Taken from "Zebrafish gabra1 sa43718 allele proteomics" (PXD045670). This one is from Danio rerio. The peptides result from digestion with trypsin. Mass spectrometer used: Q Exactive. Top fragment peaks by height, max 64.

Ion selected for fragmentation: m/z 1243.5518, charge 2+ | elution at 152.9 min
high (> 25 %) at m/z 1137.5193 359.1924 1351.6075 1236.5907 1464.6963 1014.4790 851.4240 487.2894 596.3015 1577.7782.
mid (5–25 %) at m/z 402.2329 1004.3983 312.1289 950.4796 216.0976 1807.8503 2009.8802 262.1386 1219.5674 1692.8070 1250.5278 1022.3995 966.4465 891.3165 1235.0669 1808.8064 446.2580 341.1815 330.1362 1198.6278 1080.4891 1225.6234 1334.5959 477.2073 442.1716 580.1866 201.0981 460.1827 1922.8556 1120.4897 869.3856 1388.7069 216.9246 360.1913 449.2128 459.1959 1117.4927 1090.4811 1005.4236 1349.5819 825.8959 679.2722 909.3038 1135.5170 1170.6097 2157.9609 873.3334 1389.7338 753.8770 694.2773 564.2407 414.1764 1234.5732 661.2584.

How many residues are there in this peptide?
Length: 23 residues.

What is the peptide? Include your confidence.
GGSQFSDDDLLDVGNDNSYKPDK
Certainty: confident

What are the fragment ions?
internal SQ 216.0976, y2 262.1386, b4-H2O 312.1289, b4 330.1362, y3-H2O 341.1815, y3 359.1924, a5 449.2128, b5-H2O 459.1959, b5-NH3 460.1827, b5 477.2073, y4 487.2894, b6 564.2407, b7-H2O 661.2584, b7 679.2722, y7 851.4240, b9-H2O 891.3165, y8 966.4465, b10-H2O 1004.3983, b10 1022.3995, y9 1080.4891, b11-H2O 1117.4927, y10-NH3 1120.4897, y10 1137.5193, y11-NH3 1219.5674, y11 1236.5907, b12 1250.5278, y12-NH3 1334.5959, b13 1349.5819, y12 1351.6075, y13 1464.6963, y14 1577.7782, y15 1692.8070, y16 1807.8503, y17 1922.8556, y18 2009.8802

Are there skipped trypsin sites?
The peptide contains none.

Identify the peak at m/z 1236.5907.
Ion: y11. m/z: 1236.5907. Corresponds to the last 11 residues (VGNDNSYKPDK), charge 1+.